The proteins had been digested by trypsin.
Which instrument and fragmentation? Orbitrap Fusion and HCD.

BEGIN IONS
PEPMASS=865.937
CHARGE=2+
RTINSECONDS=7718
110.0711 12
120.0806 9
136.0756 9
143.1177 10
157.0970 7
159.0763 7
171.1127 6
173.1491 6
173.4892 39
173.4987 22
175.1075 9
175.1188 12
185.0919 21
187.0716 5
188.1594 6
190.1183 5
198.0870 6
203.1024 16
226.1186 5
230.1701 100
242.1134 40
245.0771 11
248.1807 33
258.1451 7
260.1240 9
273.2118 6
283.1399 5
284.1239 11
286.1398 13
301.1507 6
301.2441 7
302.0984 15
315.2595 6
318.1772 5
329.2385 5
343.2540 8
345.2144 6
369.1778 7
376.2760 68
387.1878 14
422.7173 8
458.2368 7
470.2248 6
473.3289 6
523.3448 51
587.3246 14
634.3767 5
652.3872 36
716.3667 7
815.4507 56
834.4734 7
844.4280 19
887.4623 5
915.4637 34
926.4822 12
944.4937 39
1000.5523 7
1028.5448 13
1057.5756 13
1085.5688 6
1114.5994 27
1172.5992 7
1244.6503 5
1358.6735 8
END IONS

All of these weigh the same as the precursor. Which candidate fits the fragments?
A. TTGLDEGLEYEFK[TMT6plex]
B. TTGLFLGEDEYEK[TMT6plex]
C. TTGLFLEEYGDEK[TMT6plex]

TTGLDEGLEYEFK[TMT6plex], labeled A. A count of matched b and y ions gives 10 for A, 4 for B and 4 for C.

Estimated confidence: 99%
Interpreted peaks:
120.0806 immonium F
136.0756 immonium Y
143.1177 internal-GL-28
159.0763 internal-TG
171.1127 internal-GL
175.1075 a2
185.0919 b2-18
187.0716 internal-EG
203.1024 b2
230.1701 whole tag
242.1134 b3-18
245.0771 internal-DE
260.1240 b3
286.1398 internal-GLD
302.0984 internal-DEG
376.2760 y1
387.1878 internal-TGLD
470.2248 b5-18
523.3448 y2
634.3767 y3-18
652.3872 y3
815.4507 y4
926.4822 y5-18
944.4937 y5
1057.5756 y6
1114.5994 y7
1358.6735 y9